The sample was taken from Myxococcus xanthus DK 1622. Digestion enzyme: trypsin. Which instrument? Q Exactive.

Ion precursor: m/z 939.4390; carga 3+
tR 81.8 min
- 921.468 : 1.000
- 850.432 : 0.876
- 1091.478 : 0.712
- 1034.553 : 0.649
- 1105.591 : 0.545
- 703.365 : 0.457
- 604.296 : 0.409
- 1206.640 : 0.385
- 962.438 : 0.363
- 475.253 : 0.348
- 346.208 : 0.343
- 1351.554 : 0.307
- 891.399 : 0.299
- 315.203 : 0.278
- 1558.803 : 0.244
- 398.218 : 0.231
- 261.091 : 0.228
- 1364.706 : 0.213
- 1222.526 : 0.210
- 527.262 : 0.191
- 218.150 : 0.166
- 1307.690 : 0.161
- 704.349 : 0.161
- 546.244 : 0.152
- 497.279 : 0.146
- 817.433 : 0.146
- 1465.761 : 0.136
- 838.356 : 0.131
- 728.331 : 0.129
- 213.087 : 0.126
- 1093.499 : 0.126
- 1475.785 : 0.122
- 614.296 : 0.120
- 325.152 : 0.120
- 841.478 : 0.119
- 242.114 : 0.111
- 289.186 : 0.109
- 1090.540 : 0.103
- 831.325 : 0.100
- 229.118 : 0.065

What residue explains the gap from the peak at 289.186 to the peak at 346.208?
The gap equals 57.022 and corresponds to glycine (G), which has a residue mass of 57.021.

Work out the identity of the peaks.
218.15 y2, 229.12 int. VE, 261.09 int. EM, 289.19 y3, 346.21 y4, 398.22 b3, 475.25 y5, 527.26 b4, 546.24 b10^2+, 604.30 y6, 614.30 b5, 703.37 y7, 728.33 b7, 850.43 y8, 891.40 b8, 921.47 y9, 962.44 b9, 1034.55 y10, 1091.48 b10, 1093.50 y22-NH3^2+, 1105.59 y11, 1206.64 y12, 1222.53 b11, 1307.69 y13, 1351.55 b12, 1364.71 y14, 1465.76 y15

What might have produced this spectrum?
1. FIHESGGYAEMETGTTALAFVEEGAAK (high, 99%)

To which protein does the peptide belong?
Glyoxalase family protein (MXAN_0496, Q1DF07), residues 30 to 56; it is shared, with other genes numbering 1.

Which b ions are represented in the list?
b3, b4, b5, b7, b8, b9, b10, b11 and b12.

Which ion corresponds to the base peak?
That peak, m/z 921.468, is y9: the last 9 residues (AFVEEGAAK), charge 1+.